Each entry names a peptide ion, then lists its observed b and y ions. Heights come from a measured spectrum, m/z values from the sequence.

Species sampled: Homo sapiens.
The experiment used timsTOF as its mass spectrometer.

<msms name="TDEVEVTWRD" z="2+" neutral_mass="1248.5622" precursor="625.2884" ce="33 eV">
<peakList>
  <Peak mz="217.082" int="5811" assignment="b2"/>
  <Peak mz="346.124" int="5986" assignment="b3"/>
  <Peak mz="445.193" int="2275" assignment="b4"/>
  <Peak mz="476.225" int="4312" assignment="y3"/>
  <Peak mz="574.235" int="4731" assignment="b5"/>
  <Peak mz="577.273" int="9819" assignment="y4"/>
  <Peak mz="673.304" int="1556" assignment="b6"/>
  <Peak mz="676.341" int="10000" assignment="y5"/>
  <Peak mz="774.352" int="2515" assignment="b7"/>
  <Peak mz="805.384" int="8262" assignment="y6"/>
  <Peak mz="904.452" int="3892" assignment="y7"/>
  <Peak mz="1033.495" int="2096" assignment="y8"/>
</peakList>
</msms>

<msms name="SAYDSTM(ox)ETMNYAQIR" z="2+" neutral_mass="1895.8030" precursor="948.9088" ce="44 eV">
<peakList>
  <Peak mz="288.203" int="9258" assignment="y2"/>
  <Peak mz="416.262" int="5801" assignment="y3"/>
  <Peak mz="437.167" int="9014" assignment="b4"/>
  <Peak mz="487.299" int="8149" assignment="y4"/>
  <Peak mz="524.199" int="5928" assignment="b5"/>
  <Peak mz="625.246" int="6665" assignment="b6"/>
  <Peak mz="650.362" int="5063" assignment="y5"/>
  <Peak mz="764.405" int="9258" assignment="y6"/>
  <Peak mz="895.445" int="6294" assignment="y7"/>
  <Peak mz="901.324" int="5186" assignment="b8"/>
  <Peak mz="996.493" int="5308" assignment="y8"/>
  <Peak mz="1002.372" int="2593" assignment="b9"/>
  <Peak mz="1125.536" int="10000" assignment="y9"/>
  <Peak mz="1133.413" int="2593" assignment="b10"/>
  <Peak mz="1247.455" int="5430" assignment="b11"/>
  <Peak mz="1272.571" int="8022" assignment="y10"/>
  <Peak mz="1373.619" int="1111" assignment="y11"/>
</peakList>
</msms>

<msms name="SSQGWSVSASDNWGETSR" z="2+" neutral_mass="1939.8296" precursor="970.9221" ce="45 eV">
<peakList>
  <Peak mz="360.151" int="4915" assignment="b4"/>
  <Peak mz="363.199" int="10000" assignment="y3"/>
  <Peak mz="492.241" int="3982" assignment="y4"/>
  <Peak mz="546.231" int="7710" assignment="b5"/>
  <Peak mz="549.263" int="6611" assignment="y5"/>
  <Peak mz="633.263" int="1864" assignment="b6"/>
  <Peak mz="732.331" int="4832" assignment="b7"/>
  <Peak mz="849.385" int="6187" assignment="y7"/>
  <Peak mz="890.400" int="4915" assignment="b9"/>
  <Peak mz="964.412" int="1949" assignment="y8"/>
  <Peak mz="1051.444" int="847" assignment="y9"/>
  <Peak mz="1122.481" int="4661" assignment="y10"/>
  <Peak mz="1209.513" int="3306" assignment="y11"/>
  <Peak mz="1308.582" int="1526" assignment="y12"/>
  <Peak mz="1395.614" int="6611" assignment="y13"/>
</peakList>
</msms>

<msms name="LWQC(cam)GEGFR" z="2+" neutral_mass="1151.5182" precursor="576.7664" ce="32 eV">
<peakList>
  <Peak mz="300.171" int="1210" assignment="b2"/>
  <Peak mz="379.209" int="920" assignment="y3"/>
  <Peak mz="428.229" int="1329" assignment="b3"/>
  <Peak mz="508.251" int="937" assignment="y4"/>
  <Peak mz="565.273" int="2317" assignment="y5"/>
  <Peak mz="645.281" int="153" assignment="b5"/>
  <Peak mz="725.304" int="9746" assignment="y6"/>
  <Peak mz="853.362" int="10000" assignment="y7"/>
  <Peak mz="1039.441" int="2214" assignment="y8"/>
</peakList>
</msms>

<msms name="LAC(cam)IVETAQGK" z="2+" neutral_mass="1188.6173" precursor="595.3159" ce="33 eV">
<peakList>
  <Peak mz="332.193" int="4646" assignment="y3"/>
  <Peak mz="345.159" int="1851" assignment="b3"/>
  <Peak mz="403.230" int="2480" assignment="y4"/>
  <Peak mz="458.243" int="4055" assignment="b4"/>
  <Peak mz="504.278" int="2913" assignment="y5"/>
  <Peak mz="557.312" int="2401" assignment="b5"/>
  <Peak mz="633.320" int="3582" assignment="y6"/>
  <Peak mz="686.354" int="1181" assignment="b6"/>
  <Peak mz="732.389" int="10000" assignment="y7"/>
  <Peak mz="845.473" int="2441" assignment="y8"/>
  <Peak mz="1005.503" int="1536" assignment="y9"/>
  <Peak mz="1076.541" int="906" assignment="y10"/>
</peakList>
</msms>

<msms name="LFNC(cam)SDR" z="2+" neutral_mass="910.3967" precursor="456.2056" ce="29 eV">
<peakList>
  <Peak mz="261.160" int="2151" assignment="b2"/>
  <Peak mz="375.203" int="1183" assignment="b3"/>
  <Peak mz="377.178" int="1827" assignment="y3"/>
  <Peak mz="535.233" int="1398" assignment="b4"/>
  <Peak mz="537.209" int="2151" assignment="y4"/>
  <Peak mz="651.252" int="10000" assignment="y5"/>
  <Peak mz="798.320" int="2666" assignment="y6"/>
</peakList>
</msms>

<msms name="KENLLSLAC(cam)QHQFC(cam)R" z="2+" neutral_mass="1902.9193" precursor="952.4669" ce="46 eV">
<peakList>
  <Peak mz="335.150" int="3062" assignment="y2"/>
  <Peak mz="372.188" int="5576" assignment="b3"/>
  <Peak mz="598.356" int="8774" assignment="b5"/>
  <Peak mz="610.277" int="10000" assignment="y4"/>
  <Peak mz="747.336" int="5986" assignment="y5"/>
  <Peak mz="798.472" int="5576" assignment="b7"/>
  <Peak mz="1035.425" int="4421" assignment="y7"/>
  <Peak mz="1306.578" int="3945" assignment="y10"/>
</peakList>
</msms>

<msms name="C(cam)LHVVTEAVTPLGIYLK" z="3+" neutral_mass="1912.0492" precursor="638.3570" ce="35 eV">
<peakList>
  <Peak mz="411.181" int="2539" assignment="b3"/>
  <Peak mz="423.260" int="1250" assignment="y3"/>
  <Peak mz="452.779" int="4395" assignment="y8++"/>
  <Peak mz="455.726" int="4773" assignment="b8++"/>
  <Peak mz="510.249" int="2954" assignment="b4"/>
  <Peak mz="555.784" int="3257" assignment="b10++"/>
  <Peak mz="593.366" int="2084" assignment="y5"/>
  <Peak mz="602.353" int="2878" assignment="y11++"/>
  <Peak mz="609.318" int="3484" assignment="b5"/>
  <Peak mz="689.363" int="833" assignment="b13++"/>
  <Peak mz="706.450" int="2727" assignment="y6"/>
  <Peak mz="710.365" int="2842" assignment="b6"/>
  <Peak mz="803.503" int="10000" assignment="y7"/>
  <Peak mz="839.408" int="2386" assignment="b7"/>
  <Peak mz="904.550" int="1288" assignment="y8"/>
  <Peak mz="910.445" int="2424" assignment="b8"/>
  <Peak mz="1003.619" int="341" assignment="y9"/>
  <Peak mz="1009.514" int="2159" assignment="b9"/>
  <Peak mz="1110.561" int="1818" assignment="b10"/>
</peakList>
</msms>

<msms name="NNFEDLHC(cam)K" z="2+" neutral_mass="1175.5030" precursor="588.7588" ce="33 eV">
<peakList>
  <Peak mz="307.143" int="4768" assignment="y2"/>
  <Peak mz="376.162" int="5693" assignment="b3"/>
  <Peak mz="444.202" int="1920" assignment="y3"/>
  <Peak mz="557.286" int="1655" assignment="y4"/>
  <Peak mz="672.313" int="5034" assignment="y5"/>
  <Peak mz="801.356" int="5562" assignment="y6"/>
  <Peak mz="948.424" int="10000" assignment="y7"/>
</peakList>
</msms>

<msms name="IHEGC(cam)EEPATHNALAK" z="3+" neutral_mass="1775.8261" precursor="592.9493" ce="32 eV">
<peakList>
  <Peak mz="218.150" int="1404" assignment="y2"/>
  <Peak mz="251.150" int="3176" assignment="b2"/>
  <Peak mz="299.126" int="997" assignment="b5++"/>
  <Peak mz="327.190" int="1749" assignment="y6++"/>
  <Peak mz="331.234" int="2573" assignment="y3"/>
  <Peak mz="363.647" int="1219" assignment="b6++"/>
  <Peak mz="377.714" int="2045" assignment="y7++"/>
  <Peak mz="380.193" int="4434" assignment="b3"/>
  <Peak mz="402.271" int="2229" assignment="y4"/>
  <Peak mz="413.233" int="1047" assignment="y8++"/>
  <Peak mz="428.169" int="1071" assignment="b7++"/>
  <Peak mz="437.214" int="2020" assignment="b4"/>
  <Peak mz="461.759" int="10000" assignment="y9++"/>
  <Peak mz="476.695" int="1711" assignment="b8++"/>
  <Peak mz="512.214" int="1010" assignment="b9++"/>
  <Peak mz="516.314" int="4102" assignment="y5"/>
  <Peak mz="526.280" int="911" assignment="y10++"/>
  <Peak mz="562.737" int="542" assignment="b10++"/>
  <Peak mz="590.801" int="1699" assignment="y11++"/>
  <Peak mz="597.245" int="6836" assignment="b5"/>
  <Peak mz="631.267" int="1699" assignment="b11++"/>
  <Peak mz="653.373" int="6230" assignment="y6"/>
  <Peak mz="670.817" int="1071" assignment="y12++"/>
  <Peak mz="688.288" int="1182" assignment="b12++"/>
  <Peak mz="699.328" int="2328" assignment="y13++"/>
  <Peak mz="723.807" int="4077" assignment="b13++"/>
  <Peak mz="726.288" int="8682" assignment="b6"/>
  <Peak mz="754.421" int="5898" assignment="y7"/>
  <Peak mz="763.849" int="4866" assignment="y14++"/>
  <Peak mz="780.349" int="1958" assignment="b14++"/>
  <Peak mz="815.868" int="1478" assignment="b15++"/>
  <Peak mz="825.458" int="1576" assignment="y8"/>
  <Peak mz="832.378" int="1810" assignment="y15++"/>
  <Peak mz="855.330" int="8389" assignment="b7"/>
  <Peak mz="922.510" int="8472" assignment="y9"/>
  <Peak mz="952.383" int="222" assignment="b8"/>
  <Peak mz="1023.420" int="1774" assignment="b9"/>
  <Peak mz="1051.553" int="1835" assignment="y10"/>
  <Peak mz="1124.468" int="1047" assignment="b10"/>
  <Peak mz="1180.596" int="419" assignment="y11"/>
  <Peak mz="1340.626" int="665" assignment="y12"/>
  <Peak mz="1397.648" int="493" assignment="y13"/>
</peakList>
</msms>

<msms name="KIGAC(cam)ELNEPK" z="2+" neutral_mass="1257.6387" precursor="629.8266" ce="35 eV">
<peakList>
  <Peak mz="244.166" int="6694" assignment="y2"/>
  <Peak mz="373.208" int="7202" assignment="y3"/>
  <Peak mz="487.251" int="5508" assignment="y4"/>
  <Peak mz="659.318" int="6611" assignment="b6"/>
  <Peak mz="886.445" int="8306" assignment="b8"/>
  <Peak mz="889.408" int="5337" assignment="y7"/>
  <Peak mz="960.445" int="6948" assignment="y8"/>
  <Peak mz="1015.488" int="3135" assignment="b9"/>
  <Peak mz="1017.467" int="10000" assignment="y9"/>
  <Peak mz="1130.551" int="6270" assignment="y10"/>
</peakList>
</msms>

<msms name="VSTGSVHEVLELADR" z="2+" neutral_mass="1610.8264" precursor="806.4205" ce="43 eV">
<peakList>
  <Peak mz="603.310" int="3123" assignment="y5"/>
  <Peak mz="668.336" int="1675" assignment="b7"/>
  <Peak mz="716.394" int="2671" assignment="y6"/>
  <Peak mz="797.379" int="4797" assignment="b8"/>
  <Peak mz="815.462" int="3032" assignment="y7"/>
  <Peak mz="944.505" int="2444" assignment="y8"/>
  <Peak mz="1009.531" int="2896" assignment="b10"/>
  <Peak mz="1081.564" int="10000" assignment="y9"/>
</peakList>
</msms>

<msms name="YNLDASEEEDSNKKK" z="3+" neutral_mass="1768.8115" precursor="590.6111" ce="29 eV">
<peakList>
  <Peak mz="275.208" int="1461" assignment="y2"/>
  <Peak mz="517.346" int="3035" assignment="y4"/>
  <Peak mz="597.286" int="6011" assignment="y10++"/>
  <Peak mz="632.804" int="5337" assignment="y11++"/>
  <Peak mz="690.318" int="10000" assignment="y12++"/>
  <Peak mz="719.405" int="506" assignment="y6"/>
  <Peak mz="746.860" int="4551" assignment="y13++"/>
  <Peak mz="803.881" int="4438" assignment="y14++"/>
  <Peak mz="848.447" int="1236" assignment="y7"/>
  <Peak mz="977.490" int="3484" assignment="y8"/>
</peakList>
</msms>